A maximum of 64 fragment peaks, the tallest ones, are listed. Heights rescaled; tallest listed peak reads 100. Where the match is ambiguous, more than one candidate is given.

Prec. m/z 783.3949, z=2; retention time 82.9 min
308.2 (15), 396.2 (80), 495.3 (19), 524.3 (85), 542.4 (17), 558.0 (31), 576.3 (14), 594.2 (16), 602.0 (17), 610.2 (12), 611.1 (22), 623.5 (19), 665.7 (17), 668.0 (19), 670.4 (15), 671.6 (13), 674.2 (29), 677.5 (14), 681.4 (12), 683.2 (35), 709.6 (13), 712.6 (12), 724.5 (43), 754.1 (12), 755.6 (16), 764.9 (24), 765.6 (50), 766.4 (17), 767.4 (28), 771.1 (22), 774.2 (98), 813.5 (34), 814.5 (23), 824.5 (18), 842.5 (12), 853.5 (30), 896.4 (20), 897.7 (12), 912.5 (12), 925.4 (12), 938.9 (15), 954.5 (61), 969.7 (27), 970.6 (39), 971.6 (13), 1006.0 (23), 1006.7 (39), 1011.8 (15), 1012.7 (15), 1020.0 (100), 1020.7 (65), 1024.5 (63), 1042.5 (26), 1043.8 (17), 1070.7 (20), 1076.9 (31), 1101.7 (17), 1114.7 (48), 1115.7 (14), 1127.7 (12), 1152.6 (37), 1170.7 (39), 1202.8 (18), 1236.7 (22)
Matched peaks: y3 at 396.2, y4 at 524.3, y5 at 623.5, y6 at 724.5, y7 at 853.5, y8 at 954.5, y9 at 1101.7, y10 at 1202.8, y10^2+ at 602.0, y11^2+ at 683.2, b7 at 842.5, b9 at 1042.5, b10 at 1170.7, b5-H2O at 594.2, b7-H2O at 824.5, b8-H2O at 925.4, b9-H2O at 1024.5, b10-H2O at 1152.6, precursor-H2O^2+ at 774.2
Best candidate: SIYTFTETVQPNR[+10.0083] [almost certain, 99%]
PTMs: a heavy SILAC label on R13 | Formula: C63[13C]6H106N14[15N]4O23 | Precursor error: -0.5 ppm | Cleavages seen: 9 of 12 | Protein: Uncharacterized protein (NWMN_1237, A0A0H3K7W8) | Position in protein: 176-188 | Protein's organism: Staphylococcus aureus | Order taken from the database: S1-I2, P11-R13

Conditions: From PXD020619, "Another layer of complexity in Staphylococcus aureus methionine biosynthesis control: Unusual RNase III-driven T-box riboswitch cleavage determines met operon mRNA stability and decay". The sample was prepared from Staphylococcus aureus subsp. aureus str. Newman. Peptides were produced with trypsin as the protease. Ion dissociation was performed by CID. Low-resolution MS/MS; allow 0.5 m/z on fragment masses.